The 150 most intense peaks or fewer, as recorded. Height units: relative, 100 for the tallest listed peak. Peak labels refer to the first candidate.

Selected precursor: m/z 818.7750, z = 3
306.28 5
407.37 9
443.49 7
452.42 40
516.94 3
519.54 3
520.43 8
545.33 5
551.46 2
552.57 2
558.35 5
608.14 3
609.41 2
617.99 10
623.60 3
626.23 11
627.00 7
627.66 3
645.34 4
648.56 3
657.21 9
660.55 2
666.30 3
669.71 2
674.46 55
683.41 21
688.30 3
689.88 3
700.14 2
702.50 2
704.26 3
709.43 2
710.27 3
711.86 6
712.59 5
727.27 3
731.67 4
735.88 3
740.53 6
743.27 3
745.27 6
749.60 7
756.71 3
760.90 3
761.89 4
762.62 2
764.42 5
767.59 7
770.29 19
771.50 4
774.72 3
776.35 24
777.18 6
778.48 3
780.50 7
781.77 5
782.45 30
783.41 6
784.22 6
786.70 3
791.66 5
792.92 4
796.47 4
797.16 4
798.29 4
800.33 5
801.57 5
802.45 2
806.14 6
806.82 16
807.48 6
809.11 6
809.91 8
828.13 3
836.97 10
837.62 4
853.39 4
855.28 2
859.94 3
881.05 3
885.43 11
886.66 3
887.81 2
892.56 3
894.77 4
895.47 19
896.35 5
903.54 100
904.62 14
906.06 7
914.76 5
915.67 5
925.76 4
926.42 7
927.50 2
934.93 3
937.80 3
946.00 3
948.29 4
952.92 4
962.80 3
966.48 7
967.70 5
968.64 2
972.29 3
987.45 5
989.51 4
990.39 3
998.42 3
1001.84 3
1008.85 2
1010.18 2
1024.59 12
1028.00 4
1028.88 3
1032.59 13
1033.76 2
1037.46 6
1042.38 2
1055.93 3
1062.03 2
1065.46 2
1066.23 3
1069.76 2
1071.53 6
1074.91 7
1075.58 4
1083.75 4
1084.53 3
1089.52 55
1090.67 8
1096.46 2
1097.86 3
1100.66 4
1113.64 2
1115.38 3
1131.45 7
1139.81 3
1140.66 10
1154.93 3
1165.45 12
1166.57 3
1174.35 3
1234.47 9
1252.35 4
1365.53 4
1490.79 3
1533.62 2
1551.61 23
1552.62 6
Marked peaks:
| m/z | ion |
|---|---|
| 306.28 | y2 |
| 407.37 | y3 |
| 452.42 | y8++ |
| 617.99 | b14-H2O++ |
| 626.23 | b7 |
| 674.46 | b15-H2O++ |
| 683.41 | b8 or b15++ |
| 776.35 | b17++ |
| 782.45 | b9 |
| 783.41 | b9 isotope |
| 836.97 | y16++ |
| 885.43 | y8-H2O |
| 895.47 | b10 |
| 896.35 | b10 isotope |
| 903.54 | y8 |
| 904.62 | y8 isotope |
| 1024.59 | b22++ |
| 1032.59 | y9 |
| 1033.76 | y9 isotope |
| 1089.52 | y10 |
| 1090.67 | y10 isotope |
| 1140.66 | b24++ |
| 1165.45 | b13 |
| 1166.57 | b13 isotope |
| 1551.61 | b17 |
| 1552.62 | b17 isotope |
Peptide call: IGVGEAVGVIAAQSIGEPGTQLTMR, 99%
PTMs: none | Molecular formula: C105H180N30O35S | Intensity explained: 50% | Backbone bonds with an ion: 10 of 24 | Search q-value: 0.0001

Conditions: Organisms in this study: Bathymodiolus thermophilus and Bathymodiolus azoricus. Recorded for this sample: material: gill tissue. Digestion enzyme: trypsin. The fragment scans are low resolution (about ±0.5 m/z).